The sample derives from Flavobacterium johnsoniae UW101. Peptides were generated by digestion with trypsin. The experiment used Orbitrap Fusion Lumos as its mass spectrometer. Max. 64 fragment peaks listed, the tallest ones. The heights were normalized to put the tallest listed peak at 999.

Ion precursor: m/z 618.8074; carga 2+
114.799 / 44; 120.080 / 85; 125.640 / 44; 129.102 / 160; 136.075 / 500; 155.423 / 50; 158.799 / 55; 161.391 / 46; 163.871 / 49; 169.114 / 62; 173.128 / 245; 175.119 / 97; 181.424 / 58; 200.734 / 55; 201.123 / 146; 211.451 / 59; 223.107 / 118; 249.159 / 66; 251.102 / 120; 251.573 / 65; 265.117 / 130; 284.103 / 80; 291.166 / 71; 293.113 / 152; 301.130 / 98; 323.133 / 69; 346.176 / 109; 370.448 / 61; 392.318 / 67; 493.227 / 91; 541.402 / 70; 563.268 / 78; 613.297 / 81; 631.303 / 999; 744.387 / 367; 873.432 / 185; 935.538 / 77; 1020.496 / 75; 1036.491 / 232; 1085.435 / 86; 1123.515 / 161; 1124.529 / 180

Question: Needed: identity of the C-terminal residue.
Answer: Lysine, symbol K.

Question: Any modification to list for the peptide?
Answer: Nope.

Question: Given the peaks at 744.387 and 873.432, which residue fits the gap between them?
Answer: Observed difference: 129.045. Matching residue: glutamate (E). Residue mass: 129.043.

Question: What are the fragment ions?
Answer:
  129.102 y1-H2O
  136.075 immonium Y
  173.128 a2
  201.123 b2
  223.107 internal SY-CO
  251.102 internal SY
  265.117 internal YE-CO
  291.166 y3
  293.113 internal YE
  346.176 b3-H2O
  493.227 b4
  613.297 y6-H2O
  631.303 y6
  744.387 y7
  873.432 y8
  1036.491 y9
  1123.515 y10

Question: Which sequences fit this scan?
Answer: ISYELPNEGSK
Match confidence: 99%